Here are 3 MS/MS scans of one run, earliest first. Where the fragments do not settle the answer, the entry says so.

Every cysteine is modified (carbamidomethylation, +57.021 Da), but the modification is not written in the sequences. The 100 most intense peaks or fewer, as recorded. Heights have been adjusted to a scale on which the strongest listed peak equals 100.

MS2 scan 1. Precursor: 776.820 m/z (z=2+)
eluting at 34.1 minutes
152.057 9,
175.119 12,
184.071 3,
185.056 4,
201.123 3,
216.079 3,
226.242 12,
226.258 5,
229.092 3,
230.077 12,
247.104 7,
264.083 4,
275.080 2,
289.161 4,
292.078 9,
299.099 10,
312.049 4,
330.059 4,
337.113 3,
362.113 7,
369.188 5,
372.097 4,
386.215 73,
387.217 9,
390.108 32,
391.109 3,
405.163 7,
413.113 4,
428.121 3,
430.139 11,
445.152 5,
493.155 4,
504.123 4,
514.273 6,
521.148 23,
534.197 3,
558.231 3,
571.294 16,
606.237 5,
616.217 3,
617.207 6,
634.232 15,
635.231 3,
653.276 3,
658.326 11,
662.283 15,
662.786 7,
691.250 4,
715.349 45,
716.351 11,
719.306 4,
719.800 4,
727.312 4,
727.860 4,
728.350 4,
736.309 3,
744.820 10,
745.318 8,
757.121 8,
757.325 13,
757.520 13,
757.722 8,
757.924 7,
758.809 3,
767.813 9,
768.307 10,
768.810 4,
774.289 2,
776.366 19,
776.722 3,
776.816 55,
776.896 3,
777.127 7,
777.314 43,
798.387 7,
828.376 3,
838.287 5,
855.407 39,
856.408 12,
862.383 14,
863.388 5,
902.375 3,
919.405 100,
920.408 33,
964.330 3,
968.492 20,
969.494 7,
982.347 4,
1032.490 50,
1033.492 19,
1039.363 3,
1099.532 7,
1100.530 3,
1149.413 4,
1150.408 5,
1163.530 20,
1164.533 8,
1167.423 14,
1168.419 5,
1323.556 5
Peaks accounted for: 175.12 y1 | 289.16 y2 | 386.22 y3 | 514.27 y4 | 571.29 y5 | 658.33 y6 | 715.35 y7 | 862.38 y8 | 919.41 y9 | 1032.49 y10 | 1163.53 y11 | 1323.56 y12 | 662.28 y12++ | 719.80 y13++ | 230.08 b2 | 390.11 b3 | 521.15 b4 | 634.23 b5 | 691.25 b6 | 838.29 b7 | 982.35 b9 | 1039.36 b10 | 1167.42 b11 | 369.19 y3-NH3 | 798.39 y8-CH4SO | 855.41 y9-CH4SO | 902.38 y9-NH3 | 968.49 y10-CH4SO | 1099.53 y11-CH4SO | 653.28 y12-H2O++ | 372.10 b3-H2O | 504.12 b4-NH3 | 616.22 b5-H2O | 617.21 b5-NH3 | 774.29 b7-CH4SO | 964.33 b9-H2O | 1149.41 b11-H2O | 362.11 a3 | 493.16 a4 | 606.24 a5 | 744.82 prec-CH4SO++ | 767.81 prec-H2O++ | 768.31 prec-NH3++ | 776.82 prec++ | 264.08 CM-CO internal | 292.08 CM internal | 405.16 CML internal | 387.22 y3 isotope | 391.11 b3 isotope | 635.23 b5 isotope | 662.79 y12++ isotope | 716.35 y7 isotope | 745.32 prec-CH4SO++ isotope | 768.81 prec-NH3++ isotope | 777.31 prec++ isotope | 856.41 y9-CH4SO isotope | 863.39 y8 isotope | 920.41 y9 isotope | 969.49 y10-CH4SO isotope | 1033.49 y10 isotope | 1100.53 y11-CH4SO isotope | 1150.41 b11-H2O isotope | 1164.53 y11 isotope | 1168.42 b11 isotope
Best candidate: NN[+0.9840]CMLGM[+15.9949]GSGQPNR (0.60); or N[+0.9840]NCMLGM[+15.9949]GSGQPNR (0.40)
The fragments leave the site open.

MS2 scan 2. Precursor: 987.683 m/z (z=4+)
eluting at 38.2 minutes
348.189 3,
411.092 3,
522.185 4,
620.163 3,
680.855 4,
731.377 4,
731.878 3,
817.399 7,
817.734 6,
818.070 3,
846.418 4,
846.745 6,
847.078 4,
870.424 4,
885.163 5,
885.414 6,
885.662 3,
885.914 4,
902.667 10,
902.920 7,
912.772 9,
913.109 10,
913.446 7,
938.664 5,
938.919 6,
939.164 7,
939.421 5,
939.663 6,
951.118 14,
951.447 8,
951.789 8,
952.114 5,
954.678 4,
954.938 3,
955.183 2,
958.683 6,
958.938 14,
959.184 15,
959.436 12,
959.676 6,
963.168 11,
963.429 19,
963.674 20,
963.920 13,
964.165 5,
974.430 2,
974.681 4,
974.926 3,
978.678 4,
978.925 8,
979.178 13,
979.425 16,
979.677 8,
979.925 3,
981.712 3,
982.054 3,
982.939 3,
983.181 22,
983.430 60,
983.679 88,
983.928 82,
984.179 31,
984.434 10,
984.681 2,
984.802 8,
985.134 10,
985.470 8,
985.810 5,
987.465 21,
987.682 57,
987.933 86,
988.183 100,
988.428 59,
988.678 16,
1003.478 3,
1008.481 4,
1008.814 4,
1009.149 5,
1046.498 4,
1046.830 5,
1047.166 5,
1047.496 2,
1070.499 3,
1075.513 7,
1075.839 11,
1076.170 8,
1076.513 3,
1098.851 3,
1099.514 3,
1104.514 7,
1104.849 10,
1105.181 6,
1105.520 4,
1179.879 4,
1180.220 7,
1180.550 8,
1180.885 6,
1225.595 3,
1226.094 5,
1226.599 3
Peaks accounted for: 348.19 y3 | 680.86 y12++ | 731.38 y13++ | 846.42 y15++ | 1225.60 y23++ | 817.40 y23+++ | 912.77 y27+++ | 951.12 y28+++ | 984.80 y29+++ | 1008.48 y30+++ | 1046.50 y31+++ | 1075.51 y32+++ | 1104.51 y33+++ | 1179.88 y35+++ | 885.16 y35++++ | 411.09 b3 | 620.16 b5-NH3 | 983.18 prec-H2O++++ | 983.43 prec-NH3++++ | 987.68 prec++++ | 731.88 y13++ isotope | 817.73 y23+++ isotope | 818.07 y23+++ 2nd isotope | 885.41 y35++++ isotope | 885.66 y35++++ 2nd isotope | 885.91 y35++++ 3rd isotope | 913.11 y27+++ isotope | 913.45 y27+++ 2nd isotope | 951.45 y28+++ isotope | 951.79 y28+++ 2nd isotope | 983.68 prec-NH3++++ isotope | 983.93 prec-NH3++++ 2nd isotope | 984.18 prec-NH3++++ 3rd isotope | 985.13 y29+++ isotope | 985.47 y29+++ 2nd isotope | 985.81 y29+++ 3rd isotope | 987.93 prec++++ isotope | 988.18 prec++++ 2nd isotope | 988.43 prec++++ 3rd isotope | 1008.81 y30+++ isotope | 1009.15 y30+++ 2nd isotope | 1046.83 y31+++ isotope | 1047.17 y31+++ 2nd isotope | 1047.50 y31+++ 3rd isotope | 1075.84 y32+++ isotope | 1076.17 y32+++ 2nd isotope | 1076.51 y32+++ 3rd isotope | 1104.85 y33+++ isotope | 1105.18 y33+++ 2nd isotope | 1105.52 y33+++ 3rd isotope | 1180.22 y35+++ isotope | 1180.55 y35+++ 2nd isotope | 1180.89 y35+++ 3rd isotope | 1226.09 y23++ isotope | 1226.60 y23++ 2nd isotope
Best candidate: QDS[+79.9663]PESSNATN[+0.9840]GAASPHASAHSATETPNHEHLSVVNSK (0.85); or anything else (0.15)
Bond coverage: 13 of 37

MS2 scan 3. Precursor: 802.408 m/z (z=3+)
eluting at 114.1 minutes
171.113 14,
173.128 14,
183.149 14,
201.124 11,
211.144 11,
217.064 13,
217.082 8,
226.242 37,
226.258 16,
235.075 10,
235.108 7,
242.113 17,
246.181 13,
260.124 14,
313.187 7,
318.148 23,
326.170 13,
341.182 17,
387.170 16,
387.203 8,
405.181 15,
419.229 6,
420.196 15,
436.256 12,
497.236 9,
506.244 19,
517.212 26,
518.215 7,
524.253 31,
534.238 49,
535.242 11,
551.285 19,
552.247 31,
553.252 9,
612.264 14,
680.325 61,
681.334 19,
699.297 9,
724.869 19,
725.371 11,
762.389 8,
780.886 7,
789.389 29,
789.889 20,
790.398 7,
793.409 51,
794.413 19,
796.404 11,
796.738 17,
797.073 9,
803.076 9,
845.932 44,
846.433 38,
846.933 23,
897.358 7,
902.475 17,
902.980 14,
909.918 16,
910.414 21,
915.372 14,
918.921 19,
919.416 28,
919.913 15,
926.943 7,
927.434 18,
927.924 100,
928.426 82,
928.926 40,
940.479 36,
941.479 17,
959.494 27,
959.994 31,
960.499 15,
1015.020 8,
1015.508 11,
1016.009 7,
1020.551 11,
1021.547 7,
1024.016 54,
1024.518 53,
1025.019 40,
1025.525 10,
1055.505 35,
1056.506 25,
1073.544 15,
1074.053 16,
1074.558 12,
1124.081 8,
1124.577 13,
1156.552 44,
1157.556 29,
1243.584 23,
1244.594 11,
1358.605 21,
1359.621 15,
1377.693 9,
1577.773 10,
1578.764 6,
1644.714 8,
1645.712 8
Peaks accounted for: 1020.55 y8 | 1377.69 y11 | 724.87 y12++ | 1577.77 y13 | 789.39 y13++ | 845.93 y14++ | 902.48 y15++ | 959.49 y16++ | 1024.02 y17++ | 1073.54 y18++ | 1124.08 y19++ | 260.12 b3 | 1015.02 y17-H2O++ | 1015.51 y17-NH3++ | 242.11 b3-H2O | 341.18 b4-H2O | 796.40 prec-H2O+++ | 796.74 prec-NH3+++ | 725.37 y12++ isotope | 789.89 y13++ isotope | 790.40 y13++ 2nd isotope | 797.07 prec-NH3+++ isotope | 846.43 y14++ isotope | 846.93 y14++ 2nd isotope | 902.98 y15++ isotope | 959.99 y16++ isotope | 960.50 y16++ 2nd isotope | 1016.01 y17-NH3++ isotope | 1021.55 y8 isotope | 1024.52 y17++ isotope | 1025.02 y17++ 2nd isotope | 1025.53 y17++ 3rd isotope | 1074.05 y18++ isotope | 1074.56 y18++ 2nd isotope | 1124.58 y19++ isotope | 1578.76 y13 isotope
Best candidate: SATVENLIEAGYHSW[+31.9898]SNLLLR (0.80); or anything else (0.20)

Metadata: Sample species: Arabidopsis thaliana. The study tracks how the Arabidopsis phosphoproteome responds to abscisic acid over time in shoots and roots. Two-week-old wild-type Col-0 seedlings were treated with 50 µM ABA for 0, 15, 30 and 90 min, with three independent biological replicates per condition. Experimental condition: strain: Col-0; genotype: wild type; material: shoot; treatment: abscisic acid (ABA); dose: 50 µM; time: 90 min; extract: phosphopeptide enrichment (HAMMOC). The digesting enzyme was trypsin. MS instrument: Q Exactive | fragmentation: HCD.